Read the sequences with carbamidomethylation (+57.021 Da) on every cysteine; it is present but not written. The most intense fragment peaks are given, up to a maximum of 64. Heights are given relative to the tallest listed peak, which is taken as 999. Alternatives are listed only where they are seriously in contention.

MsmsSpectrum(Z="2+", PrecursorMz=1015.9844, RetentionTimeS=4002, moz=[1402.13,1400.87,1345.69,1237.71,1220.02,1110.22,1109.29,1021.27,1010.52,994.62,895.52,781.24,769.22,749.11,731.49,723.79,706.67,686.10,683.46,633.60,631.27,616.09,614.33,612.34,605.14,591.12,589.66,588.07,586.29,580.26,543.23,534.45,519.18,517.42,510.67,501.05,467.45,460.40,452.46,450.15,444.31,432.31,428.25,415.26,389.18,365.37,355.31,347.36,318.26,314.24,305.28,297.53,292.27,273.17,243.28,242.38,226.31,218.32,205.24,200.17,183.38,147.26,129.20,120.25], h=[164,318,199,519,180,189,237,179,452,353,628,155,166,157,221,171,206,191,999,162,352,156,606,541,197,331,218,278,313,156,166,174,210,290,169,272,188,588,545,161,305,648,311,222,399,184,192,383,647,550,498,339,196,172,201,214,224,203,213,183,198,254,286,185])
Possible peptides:
1) FGIAAK[Carbamyl]YQVDPDACFSAK (90%)
Modified residues: carbamylation on K6; Molecular formula: C91H135N23O28S; Monoisotopic mass: 2029.9568 Da; Cleavages seen: 14 of 17; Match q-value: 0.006; Residues the ladder does not order: F1-G2, Q8-V9, P11-D12
Fragment ions: 129.20 -> y_1-18; 147.26 -> y_1; 200.17 -> y_2-18; 205.24 -> b_2; 218.32 -> y_2; 305.28 -> y_3; 318.26 -> b_3; 389.18 -> b_4; 432.31 -> a_5; 452.46 -> y_4; 460.40 -> b_5; 612.34 -> y_5; 683.46 -> y_6; 895.52 -> y_8; 1010.52 -> y_9; 1237.71 -> y_11; 1400.87 -> y_12

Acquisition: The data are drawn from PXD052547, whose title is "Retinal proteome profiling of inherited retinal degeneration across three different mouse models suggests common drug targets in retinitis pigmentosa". Sample: Mus musculus. The study profiles the retinal proteome of three inherited retinal degeneration mouse models (rd10, RhoP23H/WT and Rpe65 knockout) against age- and sex-matched wild-type mice to find shared disease pathways and drug targets in retinitis pigmentosa. Cohorts were raised at two institutions and measured in three facilities with data-dependent or data-independent acquisition. The runs here are P23H heterozygous retinas from one data-dependent acquisition cohort. Sample details: material: retina; genotype: RhoP23H/WT heterozygous; health: retinitis pigmentosa model (autosomal dominant). Protease used: trypsin. Spectra were acquired by HCD fragmentation; the instrument was Orbitrap Fusion Lumos. Fragment tolerance: 0.5 m/z.